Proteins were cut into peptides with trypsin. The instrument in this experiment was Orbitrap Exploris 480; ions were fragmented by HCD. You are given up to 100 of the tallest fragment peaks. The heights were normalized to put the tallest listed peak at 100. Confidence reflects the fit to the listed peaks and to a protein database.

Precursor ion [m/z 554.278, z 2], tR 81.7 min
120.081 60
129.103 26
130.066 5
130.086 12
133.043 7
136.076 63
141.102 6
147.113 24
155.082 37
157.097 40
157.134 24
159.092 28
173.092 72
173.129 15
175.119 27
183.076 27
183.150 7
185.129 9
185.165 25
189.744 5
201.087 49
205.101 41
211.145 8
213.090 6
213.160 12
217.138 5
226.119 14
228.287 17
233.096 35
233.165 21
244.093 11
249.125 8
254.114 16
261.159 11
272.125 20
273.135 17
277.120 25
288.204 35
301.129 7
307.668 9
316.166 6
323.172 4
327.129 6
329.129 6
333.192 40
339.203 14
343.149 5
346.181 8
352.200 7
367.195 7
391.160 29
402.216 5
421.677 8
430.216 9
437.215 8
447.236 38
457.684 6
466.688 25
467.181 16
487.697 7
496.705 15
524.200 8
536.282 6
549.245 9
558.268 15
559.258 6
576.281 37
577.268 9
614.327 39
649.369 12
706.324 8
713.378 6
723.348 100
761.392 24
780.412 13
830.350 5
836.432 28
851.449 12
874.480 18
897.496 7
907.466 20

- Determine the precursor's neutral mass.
  It is 1106.541 Da, since (m/z − 1.00728) × 2 gives that value.

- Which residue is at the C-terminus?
  Residue: lysine (K).

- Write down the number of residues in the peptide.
  Residues: 9.

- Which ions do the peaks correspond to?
  147.11	y1
333.19	y2
447.24	y3
576.28	y4
723.35	y5
836.43	y6
907.47	y7
201.09	b2
272.13	b3
129.10	y1-H2O
130.09	y1-NH3
316.17	y2-NH3
558.27	y4-H2O
559.26	y4-NH3
706.32	y5-NH3
183.08	b2-H2O
254.11	b3-H2O
367.20	b4-H2O
173.09	a2
157.13	internal AL-CO
185.13	internal AL
233.17	internal LF-CO
244.09	internal EN
249.13	internal FE-CO
261.16	internal LF
273.14	internal NW-CO
277.12	internal FE
301.13	internal NW
391.16	internal FEN
120.08	immonium F
159.09	immonium W

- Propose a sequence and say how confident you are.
  1. EAALFENWK - almost certain, 99%

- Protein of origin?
  Fumarylacetoacetase (693082, Q2F699), residues 146 to 154.

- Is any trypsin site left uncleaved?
  Missed cleavages: none.

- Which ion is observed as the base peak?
  You are looking at y5 at m/z 723.348, which corresponds to the last 5 residues (FENWK), charge 1+.

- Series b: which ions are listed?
  b2 and b3.